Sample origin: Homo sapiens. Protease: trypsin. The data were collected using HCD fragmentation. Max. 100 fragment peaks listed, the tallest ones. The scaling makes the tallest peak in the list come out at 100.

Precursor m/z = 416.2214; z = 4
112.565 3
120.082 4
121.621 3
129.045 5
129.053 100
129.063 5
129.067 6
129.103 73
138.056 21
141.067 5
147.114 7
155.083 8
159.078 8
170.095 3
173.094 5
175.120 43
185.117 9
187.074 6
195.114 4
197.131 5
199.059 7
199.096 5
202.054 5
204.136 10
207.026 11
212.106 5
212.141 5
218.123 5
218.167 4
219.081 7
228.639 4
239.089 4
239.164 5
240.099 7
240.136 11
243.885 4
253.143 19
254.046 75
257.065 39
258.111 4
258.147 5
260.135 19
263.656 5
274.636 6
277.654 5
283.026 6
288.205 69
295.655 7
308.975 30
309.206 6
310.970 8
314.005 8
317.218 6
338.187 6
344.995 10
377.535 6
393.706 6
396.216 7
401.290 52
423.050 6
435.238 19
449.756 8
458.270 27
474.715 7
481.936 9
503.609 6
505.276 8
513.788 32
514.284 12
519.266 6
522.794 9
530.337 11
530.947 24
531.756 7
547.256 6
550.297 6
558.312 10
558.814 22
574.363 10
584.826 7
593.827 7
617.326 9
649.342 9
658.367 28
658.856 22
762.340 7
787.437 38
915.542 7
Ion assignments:
- b2-CH4SO, 155.083
- y1, 175.120
- b2, 219.081
- y2, 288.205
- y10³⁺, 396.216
- y3, 401.290
- y7-NH3²⁺, 449.756
- y7²⁺, 458.270
- y12³⁺, 481.936
- y8-H2O²⁺, 513.788
- y8-NH3²⁺, 514.284
- a5, 519.266
- y8²⁺, 522.794
- y4, 530.337
- y13³⁺, 530.947
- b5, 547.256
- y9²⁺, 558.312
- y10-H2O²⁺, 584.826
- y10²⁺, 593.827
- y11-H2O²⁺, 649.342
- y6, 787.437
- y7, 915.542
Sequence: AM[Oxidation]KEAAEKEQELLR
Conf.: 0.99
Mods: oxidation on M2
Chemical formula: C69H120N20O25S
Matched intensity: 34%
Cleavages seen: 11 of 13
Protein match: Guanylate-binding protein 4 (GBP4, Q96PP9)
Neutral mass: 1660.856 Da